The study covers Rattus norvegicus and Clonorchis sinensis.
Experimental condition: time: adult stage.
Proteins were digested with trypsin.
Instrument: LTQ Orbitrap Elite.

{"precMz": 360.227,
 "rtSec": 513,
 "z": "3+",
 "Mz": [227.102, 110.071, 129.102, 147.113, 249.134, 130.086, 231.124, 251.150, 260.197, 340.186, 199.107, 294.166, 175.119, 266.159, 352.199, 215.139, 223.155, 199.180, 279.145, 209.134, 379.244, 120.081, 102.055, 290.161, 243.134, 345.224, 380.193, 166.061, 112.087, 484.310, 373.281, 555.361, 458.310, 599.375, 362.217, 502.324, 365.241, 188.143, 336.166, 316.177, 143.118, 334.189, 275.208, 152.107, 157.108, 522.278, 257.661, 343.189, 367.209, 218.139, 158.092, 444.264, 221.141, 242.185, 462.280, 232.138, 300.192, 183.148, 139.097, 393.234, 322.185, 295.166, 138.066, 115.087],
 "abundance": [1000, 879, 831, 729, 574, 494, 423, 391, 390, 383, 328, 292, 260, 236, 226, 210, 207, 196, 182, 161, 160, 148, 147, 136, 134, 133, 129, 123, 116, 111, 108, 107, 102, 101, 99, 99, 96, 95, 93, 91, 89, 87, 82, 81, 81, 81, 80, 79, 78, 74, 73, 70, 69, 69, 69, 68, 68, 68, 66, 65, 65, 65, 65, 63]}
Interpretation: KHLTPEIIK, probability 0.99
Intensity explained: 48%
Bond coverage: 7 of 8
Protein match: Taurocyamine kinase (CSKR_108684, A0A8T1MXP5)
Protein's organism: Clonorchis sinensis
Measured neutral mass: 1077.659 Da
Order not shown by the fragments: K1-H2
Peak assignments: 110.071 (imm(H)); 129.102 (y1-H2O); 147.113 (y1); 249.134 (b2-NH3); 130.086 (y1-NH3); 260.197 (y2); 340.186 (internal-PEI); 266.159 (b2); 352.199 (internal-HLT); 379.244 (b3); 102.055 (imm(E)); 484.310 (y4-H2O); 373.281 (y3); 599.375 (y5); 362.217 (b3-NH3); 502.324 (y4); 334.189 (internal-HLT-H2O); 242.185 (y2-H2O); 462.280 (b4-H2O); 232.138 (b4-NH3(2+)); 300.192 (y5(2+))